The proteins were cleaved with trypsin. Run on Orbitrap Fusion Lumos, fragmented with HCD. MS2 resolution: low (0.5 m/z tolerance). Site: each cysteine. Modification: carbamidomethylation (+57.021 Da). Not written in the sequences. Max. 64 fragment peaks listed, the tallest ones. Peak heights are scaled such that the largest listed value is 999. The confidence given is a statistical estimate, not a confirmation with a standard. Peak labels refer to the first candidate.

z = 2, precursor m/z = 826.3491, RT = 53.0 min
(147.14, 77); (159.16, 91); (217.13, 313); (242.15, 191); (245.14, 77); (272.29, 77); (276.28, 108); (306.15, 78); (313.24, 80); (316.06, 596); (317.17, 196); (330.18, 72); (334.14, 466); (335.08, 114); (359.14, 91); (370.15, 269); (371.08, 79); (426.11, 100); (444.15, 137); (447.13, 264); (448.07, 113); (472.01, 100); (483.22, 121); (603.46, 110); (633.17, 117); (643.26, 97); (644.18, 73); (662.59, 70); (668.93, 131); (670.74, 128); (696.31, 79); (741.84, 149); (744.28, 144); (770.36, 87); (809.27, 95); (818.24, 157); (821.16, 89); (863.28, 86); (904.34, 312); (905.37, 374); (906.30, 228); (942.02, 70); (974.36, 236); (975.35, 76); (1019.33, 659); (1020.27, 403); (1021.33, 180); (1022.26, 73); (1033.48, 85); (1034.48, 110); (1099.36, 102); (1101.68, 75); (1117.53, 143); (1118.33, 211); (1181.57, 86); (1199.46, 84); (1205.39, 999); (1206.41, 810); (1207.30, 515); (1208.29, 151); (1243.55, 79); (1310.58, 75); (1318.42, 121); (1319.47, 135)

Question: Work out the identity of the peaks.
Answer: imm W at 159.16, y2 at 242.15, a3 at 306.15, y3 at 313.24, b3-H2O at 316.06, b3 at 334.14, y4 at 370.15, y4 M+1 at 371.08, b4 at 447.13, y5 at 483.22, y10++ at 603.46, b5 at 633.17, y6 at 643.26, y7 at 744.28, y8 at 904.34, y9 at 1019.33, y9 M+1 at 1020.27, y10 at 1205.39, y10 M+1 at 1206.41, y11 at 1318.42

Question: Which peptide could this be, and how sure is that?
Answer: DSMIWDCTCIGAGR(+10.01), 0.99

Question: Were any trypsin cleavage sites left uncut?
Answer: None present.

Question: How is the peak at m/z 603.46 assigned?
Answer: m/z 603.46 is y10++: the last 10 residues (WDCTCIGAGR), charge 2+.